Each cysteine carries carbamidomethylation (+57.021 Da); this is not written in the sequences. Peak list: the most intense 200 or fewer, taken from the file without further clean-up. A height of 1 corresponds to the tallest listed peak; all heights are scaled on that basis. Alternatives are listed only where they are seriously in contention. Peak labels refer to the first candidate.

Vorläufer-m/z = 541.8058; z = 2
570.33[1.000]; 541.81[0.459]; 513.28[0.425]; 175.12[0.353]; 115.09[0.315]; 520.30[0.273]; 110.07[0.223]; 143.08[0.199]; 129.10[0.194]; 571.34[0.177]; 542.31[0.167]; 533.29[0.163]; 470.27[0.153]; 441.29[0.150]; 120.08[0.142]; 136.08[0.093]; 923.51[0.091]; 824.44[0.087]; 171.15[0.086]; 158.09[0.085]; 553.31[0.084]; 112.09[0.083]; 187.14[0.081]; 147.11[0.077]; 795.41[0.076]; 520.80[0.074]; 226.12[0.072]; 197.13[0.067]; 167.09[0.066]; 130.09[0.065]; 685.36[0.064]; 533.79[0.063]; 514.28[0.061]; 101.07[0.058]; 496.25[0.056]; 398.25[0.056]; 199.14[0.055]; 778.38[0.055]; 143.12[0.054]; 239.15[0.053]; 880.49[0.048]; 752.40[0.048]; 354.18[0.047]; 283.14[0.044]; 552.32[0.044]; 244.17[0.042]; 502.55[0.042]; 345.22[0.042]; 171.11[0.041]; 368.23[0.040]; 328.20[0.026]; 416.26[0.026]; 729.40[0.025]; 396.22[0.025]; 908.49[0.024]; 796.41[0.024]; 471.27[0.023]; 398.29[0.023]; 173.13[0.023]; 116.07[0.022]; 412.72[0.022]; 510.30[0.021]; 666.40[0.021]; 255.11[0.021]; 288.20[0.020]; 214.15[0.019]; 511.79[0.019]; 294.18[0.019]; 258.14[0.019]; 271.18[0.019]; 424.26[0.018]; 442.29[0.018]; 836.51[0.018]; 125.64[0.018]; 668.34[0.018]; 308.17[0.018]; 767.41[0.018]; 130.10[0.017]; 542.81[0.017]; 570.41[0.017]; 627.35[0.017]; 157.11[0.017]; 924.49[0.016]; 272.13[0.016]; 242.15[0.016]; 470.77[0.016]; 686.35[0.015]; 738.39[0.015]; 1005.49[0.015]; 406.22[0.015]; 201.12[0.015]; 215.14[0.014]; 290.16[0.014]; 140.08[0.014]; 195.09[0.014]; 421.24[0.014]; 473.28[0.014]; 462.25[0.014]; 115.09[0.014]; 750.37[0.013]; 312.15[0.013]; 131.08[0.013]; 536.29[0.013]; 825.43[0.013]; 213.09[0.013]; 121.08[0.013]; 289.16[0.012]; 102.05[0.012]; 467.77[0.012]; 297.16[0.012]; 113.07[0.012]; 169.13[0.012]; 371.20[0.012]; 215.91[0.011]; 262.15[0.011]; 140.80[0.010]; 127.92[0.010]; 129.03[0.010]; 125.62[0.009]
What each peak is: 175.12 -> y_1 +R; 288.20 -> y_2 +L; 272.13 -> b_2 +RD; 371.20 -> b_3 +V; 470.27 -> b_4 +V; 795.41 -> b_7 +HST; 908.49 -> b_8 +L; 157.11 -> y_1-H2O; 158.09 -> y_1-NH3; 271.18 -> y_2-NH3; 255.11 -> b_2-NH3; 354.18 -> b_3-NH3; 778.38 -> b_7-NH3; 767.41 -> a_7; 533.29 -> precursor-NH3(2+); 541.81 -> precursor(2+); 110.07 -> immonium H; 112.09 -> immonium R-NH3; 471.27 -> b_4 M+1; 533.79 -> precursor-NH3(2+) M+1; 542.31 -> precursor(2+) M+1; 542.81 -> precursor(2+) M+2; 796.41 -> b_7 M+1
Assignment: RDVVHSTLR
Estimated confidence: strong
Mods: none
Formula: C45H79N17O14
Precursor error: -2.0 ppm
Explained intensity: 28%
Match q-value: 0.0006
Protein match: tRNA methyltransferase 10 homolog A (TRMT10A, Q8TBZ6)
Measured neutral mass: 1081.597 Da

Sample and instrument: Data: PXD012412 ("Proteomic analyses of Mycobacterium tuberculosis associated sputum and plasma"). The study's record names Mycobacterium tuberculosis and Homo sapiens. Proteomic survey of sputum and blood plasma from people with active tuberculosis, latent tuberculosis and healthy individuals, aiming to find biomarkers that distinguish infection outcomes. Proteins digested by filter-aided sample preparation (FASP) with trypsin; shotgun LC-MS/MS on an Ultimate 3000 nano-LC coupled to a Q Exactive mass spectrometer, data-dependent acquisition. Conditions of this sample: extract: FASP tryptic digest. Digestion protease: trypsin. These are HCD spectra acquired on Q Exactive.